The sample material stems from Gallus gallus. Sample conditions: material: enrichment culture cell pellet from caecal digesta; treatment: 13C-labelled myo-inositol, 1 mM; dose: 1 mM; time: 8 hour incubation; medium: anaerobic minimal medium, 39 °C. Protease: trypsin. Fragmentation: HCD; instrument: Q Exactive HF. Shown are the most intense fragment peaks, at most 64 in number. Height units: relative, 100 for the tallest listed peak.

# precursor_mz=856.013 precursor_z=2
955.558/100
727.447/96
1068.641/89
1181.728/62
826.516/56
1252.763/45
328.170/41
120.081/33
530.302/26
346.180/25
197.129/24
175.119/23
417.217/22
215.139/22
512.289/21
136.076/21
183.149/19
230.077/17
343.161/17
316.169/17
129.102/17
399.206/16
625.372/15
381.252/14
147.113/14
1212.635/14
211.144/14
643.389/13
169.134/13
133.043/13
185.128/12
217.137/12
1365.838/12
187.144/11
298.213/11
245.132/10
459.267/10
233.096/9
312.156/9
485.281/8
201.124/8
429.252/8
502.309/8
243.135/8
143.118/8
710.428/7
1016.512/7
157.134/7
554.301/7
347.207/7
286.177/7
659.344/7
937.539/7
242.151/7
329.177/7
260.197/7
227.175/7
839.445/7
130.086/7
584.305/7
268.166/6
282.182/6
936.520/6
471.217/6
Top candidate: LTMLALLEVPLAVTAR (99%)
Neutral mass: 1710.011 Da; Order not fixed by the main ion series: L1-T2, P10-V13, T14-A15
Peak assignments:
- y1, 175.119
- y3, 347.207
- y7, 727.447
- y8, 826.516
- y9, 955.558
- y10, 1068.641
- y11, 1181.728
- y12, 1252.763
- y13, 1365.838
- b2, 215.139
- b3, 346.180
- b4, 459.267
- b5, 530.302
- b6, 643.389
- b2-H2O, 197.129
- b3-H2O, 328.170
- b5-H2O, 512.289
- b6-H2O, 625.372
- a2, 187.144
- a5, 502.309
- LA-CO internal, 157.134
- PL-CO internal, 183.149
- LA internal, 185.128
- VT internal, 201.124
- PL internal, 211.144
- ML-CO internal, 217.137
- LL internal, 227.175
- TM internal, 233.096
- LE internal, 243.135
- ML internal, 245.132
- PLA internal, 282.182
- LAL internal, 298.213
- MLA internal, 316.169
- VPLA internal, 381.252
- TMLA internal, 417.217
- MLAL internal, 429.252
Further peaks fit a co-eluting peptide: NDIQIVGINDLC[Carbamidomethyl]PVDYLAYMLK, 3+, precursor 856.43. Ions: y1 147.113, b2 230.077, y2 260.197, b3 343.161, b4 471.217, y4 554.301, b5 584.305, y8 1016.512, y10 1212.635